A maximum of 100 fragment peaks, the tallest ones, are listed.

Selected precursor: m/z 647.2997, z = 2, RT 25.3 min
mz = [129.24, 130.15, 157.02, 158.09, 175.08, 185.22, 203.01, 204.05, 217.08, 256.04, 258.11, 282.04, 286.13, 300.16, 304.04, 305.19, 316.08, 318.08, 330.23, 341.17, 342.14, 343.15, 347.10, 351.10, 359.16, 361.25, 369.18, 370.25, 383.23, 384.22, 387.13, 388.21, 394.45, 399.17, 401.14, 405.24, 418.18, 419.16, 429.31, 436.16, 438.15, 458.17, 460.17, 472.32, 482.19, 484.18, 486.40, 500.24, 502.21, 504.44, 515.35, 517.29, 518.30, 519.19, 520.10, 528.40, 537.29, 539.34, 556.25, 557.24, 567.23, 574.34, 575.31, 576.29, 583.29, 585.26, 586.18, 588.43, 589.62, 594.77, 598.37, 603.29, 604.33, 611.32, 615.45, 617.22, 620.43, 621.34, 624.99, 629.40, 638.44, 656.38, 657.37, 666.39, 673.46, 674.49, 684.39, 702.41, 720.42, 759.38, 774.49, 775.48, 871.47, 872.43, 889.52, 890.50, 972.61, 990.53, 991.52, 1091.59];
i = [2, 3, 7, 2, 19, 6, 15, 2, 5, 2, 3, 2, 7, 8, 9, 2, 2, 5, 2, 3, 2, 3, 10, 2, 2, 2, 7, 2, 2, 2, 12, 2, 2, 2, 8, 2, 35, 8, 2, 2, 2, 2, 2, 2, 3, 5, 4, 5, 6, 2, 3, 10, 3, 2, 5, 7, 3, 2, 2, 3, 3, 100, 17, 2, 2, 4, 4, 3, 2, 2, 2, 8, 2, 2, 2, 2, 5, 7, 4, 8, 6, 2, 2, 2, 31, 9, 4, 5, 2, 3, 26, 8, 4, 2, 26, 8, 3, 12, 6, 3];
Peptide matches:
1. SDTTDTVGVAGDR	very strong, 99%
Elemental formula: C50H84N16O24; Theoretical neutral mass: 1292.5844 Da; Precursor error: +0.3 ppm; Share of listed intensity explained: 70%; Cleavages seen: 9 of 12; Organism: Methylorubrum extorquens; Neutral mass: 1292.585 Da; Order not fixed by the main ion series: S1-D2, G11-R13
Labelled peaks: y3 347.10, y4 418.18, y5 517.29, y6 574.34, y7 673.46, y8 774.49, y9 889.52, y10 990.53, b2 203.01, b3 304.04, b5 520.10, b6 621.34, y4-NH3 401.14, y5-NH3 500.24, y6-NH3 557.24, y9-H2O 871.47, y10-H2O 972.61, b2-H2O 185.22, b3-H2O 286.13, b4-H2O 387.13, b5-H2O 502.21, b6-H2O 603.29, b7-H2O 702.41, b8-H2O 759.38, y1 or a2 175.08, b4-H2O iso1 388.21, y4 iso1 419.16, y5 iso1 518.30, y6 iso1 575.31, b6-H2O iso1 604.33, y7 iso1 674.49, y8 iso1 775.48, y9 iso1 890.50, y10 iso1 991.52

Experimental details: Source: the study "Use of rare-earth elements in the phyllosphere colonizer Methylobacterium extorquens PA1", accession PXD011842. Species of origin: Methylorubrum extorquens PA1. Conditions of this sample: strain: PA1; material: bacterial cells. The digest was prepared with trypsin. Tandem mass spectra were obtained on Orbitrap Fusion by means of HCD fragmentation. Fragment m/z values are accurate only to about 0.5.